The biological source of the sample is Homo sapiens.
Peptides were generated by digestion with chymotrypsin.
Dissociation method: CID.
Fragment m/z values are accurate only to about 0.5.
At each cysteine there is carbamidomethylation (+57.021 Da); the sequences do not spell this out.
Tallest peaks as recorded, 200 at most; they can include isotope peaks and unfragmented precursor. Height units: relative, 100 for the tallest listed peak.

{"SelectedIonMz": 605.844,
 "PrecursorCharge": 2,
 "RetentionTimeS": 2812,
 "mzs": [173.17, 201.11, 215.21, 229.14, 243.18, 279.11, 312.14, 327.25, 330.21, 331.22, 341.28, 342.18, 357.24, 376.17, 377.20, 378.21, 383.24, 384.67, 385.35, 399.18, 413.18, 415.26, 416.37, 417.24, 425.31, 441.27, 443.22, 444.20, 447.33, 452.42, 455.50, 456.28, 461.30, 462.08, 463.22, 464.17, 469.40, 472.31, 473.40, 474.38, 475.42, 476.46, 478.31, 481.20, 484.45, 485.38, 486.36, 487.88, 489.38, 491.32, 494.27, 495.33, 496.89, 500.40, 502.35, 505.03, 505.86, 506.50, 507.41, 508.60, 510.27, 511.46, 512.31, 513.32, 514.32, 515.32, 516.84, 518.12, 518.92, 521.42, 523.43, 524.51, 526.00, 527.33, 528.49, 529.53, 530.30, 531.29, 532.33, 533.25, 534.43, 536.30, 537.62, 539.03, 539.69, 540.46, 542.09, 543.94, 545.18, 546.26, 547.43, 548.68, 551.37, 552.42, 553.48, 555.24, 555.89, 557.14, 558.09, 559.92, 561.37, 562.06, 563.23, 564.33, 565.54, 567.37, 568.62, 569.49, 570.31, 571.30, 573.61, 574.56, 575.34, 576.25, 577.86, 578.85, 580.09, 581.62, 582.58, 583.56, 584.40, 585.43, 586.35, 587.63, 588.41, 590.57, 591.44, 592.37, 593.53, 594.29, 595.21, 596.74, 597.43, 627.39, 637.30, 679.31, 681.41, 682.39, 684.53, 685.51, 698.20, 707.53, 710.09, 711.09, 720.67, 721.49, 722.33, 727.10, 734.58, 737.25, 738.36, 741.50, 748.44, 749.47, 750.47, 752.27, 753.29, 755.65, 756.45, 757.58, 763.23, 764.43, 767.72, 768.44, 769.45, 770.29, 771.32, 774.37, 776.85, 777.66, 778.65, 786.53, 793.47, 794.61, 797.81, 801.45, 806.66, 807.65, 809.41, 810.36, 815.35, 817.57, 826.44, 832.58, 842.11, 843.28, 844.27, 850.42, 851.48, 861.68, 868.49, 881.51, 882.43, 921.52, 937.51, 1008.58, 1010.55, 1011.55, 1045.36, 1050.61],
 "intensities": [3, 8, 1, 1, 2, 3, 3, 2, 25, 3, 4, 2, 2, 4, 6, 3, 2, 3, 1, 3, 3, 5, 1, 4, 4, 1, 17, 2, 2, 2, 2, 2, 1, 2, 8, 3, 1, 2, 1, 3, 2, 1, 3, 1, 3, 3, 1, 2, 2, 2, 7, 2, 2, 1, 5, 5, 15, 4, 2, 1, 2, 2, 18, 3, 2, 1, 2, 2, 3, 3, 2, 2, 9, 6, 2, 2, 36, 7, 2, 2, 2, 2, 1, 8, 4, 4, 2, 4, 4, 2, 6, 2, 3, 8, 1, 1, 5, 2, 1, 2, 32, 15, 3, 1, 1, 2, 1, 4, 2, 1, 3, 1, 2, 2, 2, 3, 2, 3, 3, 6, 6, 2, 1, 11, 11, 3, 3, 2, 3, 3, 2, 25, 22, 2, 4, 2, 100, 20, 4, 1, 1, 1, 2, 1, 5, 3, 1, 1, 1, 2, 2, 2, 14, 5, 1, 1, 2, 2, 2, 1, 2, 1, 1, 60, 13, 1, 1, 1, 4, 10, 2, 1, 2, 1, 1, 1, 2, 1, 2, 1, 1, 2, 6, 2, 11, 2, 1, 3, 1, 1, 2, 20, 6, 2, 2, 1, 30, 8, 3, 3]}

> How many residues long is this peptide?
12 residues long.

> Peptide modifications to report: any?
Nope.

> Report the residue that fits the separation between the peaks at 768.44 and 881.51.
Spacing 113.07 -> leucine or isoleucine (L/I), residue mass 113.08.

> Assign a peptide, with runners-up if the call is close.
TVEISPGPRIAA (confident)

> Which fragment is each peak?
527.33 (y5) | 584.40 (y6) | 681.41 (y7) | 768.44 (y8) | 881.51 (y9) | 1010.55 (y10) | 505.86 (y10++) | 201.11 (b2) | 330.21 (b3) | 443.22 (b4) | 530.30 (b5) | 1050.61 (b10) | 526.00 (b10++) | 561.37 (b11++) | 510.27 (y5-NH3) | 312.14 (b3-H2O) | 425.31 (b4-H2O) | 512.31 (b5-H2O) | 173.17 (a2) | 415.26 (a4) | 502.35 (a5) | 596.74 (precursor-H2O++) | 444.20 (b4 isotope) | 513.32 (b5-H2O isotope) | 528.49 (y5 isotope) | 531.29 (b5 isotope) | 585.43 (y6 isotope) | 682.39 (y7 isotope) | 769.45 (y8 isotope) | 882.43 (y9 isotope) | 1011.55 (y10 isotope)

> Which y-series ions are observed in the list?
y5, y6, y7, y8, y9 and y10.

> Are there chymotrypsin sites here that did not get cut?
Zero missed sites.